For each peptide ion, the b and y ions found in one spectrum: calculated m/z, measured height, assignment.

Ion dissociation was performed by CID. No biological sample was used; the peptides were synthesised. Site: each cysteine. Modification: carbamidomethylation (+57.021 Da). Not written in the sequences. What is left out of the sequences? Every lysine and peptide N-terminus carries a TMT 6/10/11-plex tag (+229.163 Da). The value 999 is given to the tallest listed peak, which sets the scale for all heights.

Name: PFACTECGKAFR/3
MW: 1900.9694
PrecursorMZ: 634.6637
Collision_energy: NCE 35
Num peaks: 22
322.187 24 y2
375.745 195 y4++
393.224 49 y3
474.291 146 b2
484.271 999 y6++
545.328 219 b3
548.792 49 y7++
599.316 999 y8++
679.331 171 y9++
705.359 146 b4
714.850 171 y10++
755.383 292 b9++
788.384 195 y11++
790.902 195 b10++
806.407 73 b5
807.504 97 y5
864.436 828 b11++
935.449 244 b6
967.534 49 y6
1095.480 73 b7
1096.577 49 y7
1197.625 24 y8

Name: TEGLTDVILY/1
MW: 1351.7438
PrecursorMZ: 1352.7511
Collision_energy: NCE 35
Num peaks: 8
460.260 104 b2
517.282 62 b3
630.366 104 b4
731.414 104 b5
846.441 999 b6
945.509 687 b7
1058.593 666 b8
1171.677 333 b9

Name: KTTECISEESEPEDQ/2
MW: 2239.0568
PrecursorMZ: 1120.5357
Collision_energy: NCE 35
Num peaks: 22
488.199 240 y4
587.428 30 b1
639.860 40 b7++
688.476 10 b2
704.273 90 y6
768.903 240 b9++
789.523 20 b3
812.419 130 b10++
833.316 10 y7
876.940 699 b11++
918.566 80 b4
925.466 60 b12++
989.988 180 b13++
1047.501 999 b14++
1049.391 30 y9
1078.597 50 b5
1191.681 130 b6
1278.713 50 b7
1407.755 90 b8
1536.798 120 b9
1623.830 50 b10
1752.873 480 b11

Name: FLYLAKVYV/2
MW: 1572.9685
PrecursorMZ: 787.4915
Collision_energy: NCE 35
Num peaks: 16
377.239 150 b1
490.323 150 b2
542.834 20 y7++
597.886 649 b6++
599.376 80 y8++
647.420 999 b7++
653.386 190 b3
728.952 729 b8++
737.476 290 y4
766.470 160 b4
808.513 170 y5
837.507 90 b5
921.597 140 y6
1084.660 190 y7
1194.765 10 b6
1197.745 120 y8